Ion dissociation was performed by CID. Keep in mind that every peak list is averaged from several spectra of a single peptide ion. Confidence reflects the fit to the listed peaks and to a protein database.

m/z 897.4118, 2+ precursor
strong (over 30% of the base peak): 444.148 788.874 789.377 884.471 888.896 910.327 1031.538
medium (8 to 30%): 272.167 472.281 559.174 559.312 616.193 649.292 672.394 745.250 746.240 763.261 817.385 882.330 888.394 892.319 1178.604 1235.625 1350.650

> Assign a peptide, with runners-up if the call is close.
C[+57.0215]GPEN[+0.9840]GFFPDLSTVPR (99%)

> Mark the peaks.
272.17 y2, 444.15 b4, 472.28 y4, 559.17 b5, 559.31 y5, 616.19 b6, 672.39 y6, 745.25 b7-H2O, 746.24 b7-NH3, 763.26 b7, 788.87 y14^2, 789.38 y14^2 13C, 817.39 y15^2, 882.33 a8, 884.47 y8, 888.39 p-H2O^2, 888.90 p-H2O^2 13C, 892.32 b8-H2O, 910.33 b8, 1031.54 y9, 1178.60 y10, 1235.63 y11, 1350.65 y12

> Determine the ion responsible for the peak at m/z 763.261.
Ion: b7. m/z: 763.261. Corresponds to the first 7 residues (CGPENGF), charge 1+.

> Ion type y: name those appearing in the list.
y2, y4, y5, y6, y8, y9, y10, y11, y12, y14 and y15.